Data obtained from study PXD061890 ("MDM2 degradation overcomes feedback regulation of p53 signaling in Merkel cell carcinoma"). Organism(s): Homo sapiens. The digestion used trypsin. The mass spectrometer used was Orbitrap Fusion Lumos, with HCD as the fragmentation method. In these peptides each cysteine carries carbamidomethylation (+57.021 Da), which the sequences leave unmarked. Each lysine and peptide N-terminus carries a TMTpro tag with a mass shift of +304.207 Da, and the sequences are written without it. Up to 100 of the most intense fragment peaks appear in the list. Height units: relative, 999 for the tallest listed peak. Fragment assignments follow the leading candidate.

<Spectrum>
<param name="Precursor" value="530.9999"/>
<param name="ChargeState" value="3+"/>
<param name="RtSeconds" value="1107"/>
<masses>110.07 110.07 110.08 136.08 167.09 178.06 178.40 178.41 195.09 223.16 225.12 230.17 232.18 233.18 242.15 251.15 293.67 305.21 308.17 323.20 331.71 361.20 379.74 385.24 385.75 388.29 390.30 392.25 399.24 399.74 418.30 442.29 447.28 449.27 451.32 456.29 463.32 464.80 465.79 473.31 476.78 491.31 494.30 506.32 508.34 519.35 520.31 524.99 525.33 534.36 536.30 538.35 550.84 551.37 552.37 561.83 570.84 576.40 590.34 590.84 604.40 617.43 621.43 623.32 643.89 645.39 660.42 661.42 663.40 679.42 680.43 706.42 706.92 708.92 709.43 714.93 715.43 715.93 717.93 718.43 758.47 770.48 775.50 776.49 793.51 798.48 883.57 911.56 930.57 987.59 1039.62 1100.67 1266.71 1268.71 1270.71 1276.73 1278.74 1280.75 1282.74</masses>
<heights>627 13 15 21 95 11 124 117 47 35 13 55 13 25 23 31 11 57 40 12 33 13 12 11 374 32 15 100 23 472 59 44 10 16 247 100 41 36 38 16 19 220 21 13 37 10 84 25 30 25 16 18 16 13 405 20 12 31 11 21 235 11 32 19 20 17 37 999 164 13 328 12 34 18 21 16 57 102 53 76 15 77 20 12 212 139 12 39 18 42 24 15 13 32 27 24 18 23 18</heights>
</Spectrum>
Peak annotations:
451.32  y1
552.37  y2
680.43  y3
793.51  y4
930.57  y5
465.79  y5 2+
987.59  y6
494.30  y6 2+
1100.67  y7
550.84  y7 2+
392.25  b1
491.31  b2
604.40  b3
661.42  b4
798.48  b5
399.74  b5 2+
911.56  b6
456.29  b6 2+
1039.62  b7
520.31  b7 2+
570.84  b8 2+
534.36  y2-H2O
663.40  y3-NH3
331.71  y3-H2O 2+
775.50  y4-H2O
776.49  y4-NH3
473.31  b2-H2O
447.28  b6-H2O 2+
561.83  b8-H2O 2+
463.32  a2
576.40  a3
770.48  a5
883.57  a6
524.99  precursor-H2O 3+
525.33  precursor-NH3 3+
167.09  internal GH-CO
195.09  internal GH
223.16  internal HL-CO
242.15  internal LQ
251.15  internal HL
308.17  internal IGH
110.07  imm H
305.21  cleaved tag
Candidate: SVIGHLQTK - 99%
Molecular formula: C59[13C]14H125N15[15N]4O19; Intensity explained: 73%